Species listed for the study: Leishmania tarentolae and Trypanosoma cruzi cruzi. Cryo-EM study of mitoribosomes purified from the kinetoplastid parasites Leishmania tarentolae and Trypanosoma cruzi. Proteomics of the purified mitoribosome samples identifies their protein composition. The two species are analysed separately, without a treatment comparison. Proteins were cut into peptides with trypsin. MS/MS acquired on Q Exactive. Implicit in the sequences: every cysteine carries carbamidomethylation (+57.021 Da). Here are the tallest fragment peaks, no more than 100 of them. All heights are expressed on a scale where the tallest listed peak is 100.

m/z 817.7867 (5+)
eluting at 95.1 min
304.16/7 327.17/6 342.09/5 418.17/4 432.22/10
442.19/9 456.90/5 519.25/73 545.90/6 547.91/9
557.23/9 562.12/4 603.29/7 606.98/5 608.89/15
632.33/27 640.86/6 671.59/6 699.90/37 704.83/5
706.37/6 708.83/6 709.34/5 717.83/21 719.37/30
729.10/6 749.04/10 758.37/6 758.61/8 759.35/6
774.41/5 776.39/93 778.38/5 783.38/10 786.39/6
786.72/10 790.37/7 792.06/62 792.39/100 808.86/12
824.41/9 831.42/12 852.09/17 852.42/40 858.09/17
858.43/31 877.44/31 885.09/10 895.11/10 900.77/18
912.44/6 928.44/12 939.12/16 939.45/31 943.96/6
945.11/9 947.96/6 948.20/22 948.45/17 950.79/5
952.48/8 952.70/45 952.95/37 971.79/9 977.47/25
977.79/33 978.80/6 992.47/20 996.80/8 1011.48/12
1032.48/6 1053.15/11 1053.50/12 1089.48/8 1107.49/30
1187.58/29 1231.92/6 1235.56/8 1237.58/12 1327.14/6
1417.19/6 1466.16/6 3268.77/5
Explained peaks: y2 at 304.16; int. PTQ at 327.17; y3 at 432.22; int. PTQD at 442.19; y4 at 519.25; y5 at 632.33; y13-17^2 at 708.83; y6 at 719.37; y7-18 at 758.37; y7-17 at 759.35; y7 at 776.39; y8 at 877.44; b24^3 at 950.79; y9 at 992.47; y10-18 at 1089.48; y10 at 1107.49; y11 at 1235.56; y22^2 at 1237.58; b24-17^2 at 1417.19
Leading candidate: MFPPINHNFQQEKTLNPRNESEPTQDDTGSLSQER
Confidence: 90%
Mods: none
Formula: C172H266N52O62S
Mass error: -0.2 ppm
Bonds covered: 11 of 34
Precursor neutral mass: 4083.897 Da